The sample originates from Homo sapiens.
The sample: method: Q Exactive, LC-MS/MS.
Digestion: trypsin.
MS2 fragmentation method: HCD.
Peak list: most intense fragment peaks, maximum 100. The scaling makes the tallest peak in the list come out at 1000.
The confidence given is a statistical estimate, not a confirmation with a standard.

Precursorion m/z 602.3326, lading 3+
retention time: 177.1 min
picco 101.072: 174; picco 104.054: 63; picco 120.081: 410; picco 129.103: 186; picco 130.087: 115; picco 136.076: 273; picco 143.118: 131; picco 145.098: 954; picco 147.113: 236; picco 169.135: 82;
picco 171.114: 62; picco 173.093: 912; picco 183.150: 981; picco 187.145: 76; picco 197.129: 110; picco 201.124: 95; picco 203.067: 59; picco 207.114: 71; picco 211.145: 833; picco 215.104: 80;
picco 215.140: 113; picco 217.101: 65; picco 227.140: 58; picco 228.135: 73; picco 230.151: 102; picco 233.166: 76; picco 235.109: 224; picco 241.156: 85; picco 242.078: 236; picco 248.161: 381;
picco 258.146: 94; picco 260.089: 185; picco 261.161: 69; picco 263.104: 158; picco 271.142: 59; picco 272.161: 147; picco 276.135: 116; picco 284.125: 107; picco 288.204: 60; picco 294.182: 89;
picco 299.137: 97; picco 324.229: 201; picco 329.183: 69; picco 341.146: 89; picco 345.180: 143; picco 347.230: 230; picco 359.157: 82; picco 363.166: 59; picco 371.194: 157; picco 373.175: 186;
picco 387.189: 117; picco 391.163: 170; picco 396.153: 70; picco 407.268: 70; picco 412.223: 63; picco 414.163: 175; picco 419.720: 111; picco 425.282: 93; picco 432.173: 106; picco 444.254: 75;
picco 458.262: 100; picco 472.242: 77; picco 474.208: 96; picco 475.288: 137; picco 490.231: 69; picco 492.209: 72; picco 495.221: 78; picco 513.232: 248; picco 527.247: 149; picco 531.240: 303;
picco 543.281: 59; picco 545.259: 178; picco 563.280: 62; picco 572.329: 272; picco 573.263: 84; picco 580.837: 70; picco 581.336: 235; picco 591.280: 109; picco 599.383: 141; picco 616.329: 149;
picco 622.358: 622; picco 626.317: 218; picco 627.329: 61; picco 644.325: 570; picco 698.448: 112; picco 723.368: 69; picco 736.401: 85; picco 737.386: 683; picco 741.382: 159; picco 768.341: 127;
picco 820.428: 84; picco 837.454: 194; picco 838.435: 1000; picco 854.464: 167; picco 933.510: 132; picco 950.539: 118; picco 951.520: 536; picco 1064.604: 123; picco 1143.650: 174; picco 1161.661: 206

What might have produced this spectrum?
TAVDSGIPLLTN[+0.9840]FQVTK (confident)

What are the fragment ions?
imm(Q)	101.072
imm(F)	120.081
y1-H2O	129.103
y1-NH3	130.087
AV-CO internal	143.118
a2	145.098
y1	147.113
AV internal	171.114
b2	173.093
IP-CO internal	183.150
LT-CO internal	187.145
LT-H2O internal	197.129
VT internal	201.124
DS internal	203.067
IP internal	211.145
VD internal	215.104
LT internal	215.140
QV internal	228.135
y2-H2O	230.151
N[+0.9840]F-CO internal	235.109
DSG-H2O internal	242.078
y2	248.161
SGI internal	258.146
DSG internal	260.089
N[+0.9840]F internal	263.104
b3	272.161
FQ internal	276.135
IPL internal	324.229
QVT internal	329.183
y3	347.230
VDSG internal	359.157
AVDS internal	373.175
b4	387.189
N[+0.9840]FQ internal	391.163
y7(2+)	419.720
y4-NH3	458.262
y4	475.288
N[+0.9840]FQV internal	490.231
TN[+0.9840]FQ internal	492.209
b6-H2O	513.232
b6	531.240
y10-H2O(2+)	572.329
y10(2+)	581.336
a7	616.329
y5	622.358
b7-H2O	626.317
b7	644.325
b8-H2O	723.368
y6	737.386
b8	741.382
y7-H2O	820.428
y7	838.435
b9	854.464
y8-H2O	933.510
y8	951.520
y9	1064.604
y10-H2O	1143.650
y10	1161.661

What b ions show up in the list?
b2, b3, b4, b6, b7, b8 and b9.

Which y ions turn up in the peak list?
y1, y2, y3, y4, y5, y6, y7, y8, y9 and y10.

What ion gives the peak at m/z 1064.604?
Assignment for m/z 1064.604: y9, i.e. the last 9 residues (LLTNFQVTK), charge 1+.

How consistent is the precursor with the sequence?
Against the calculated m/z of 602.3279, the error is +7.8 ppm.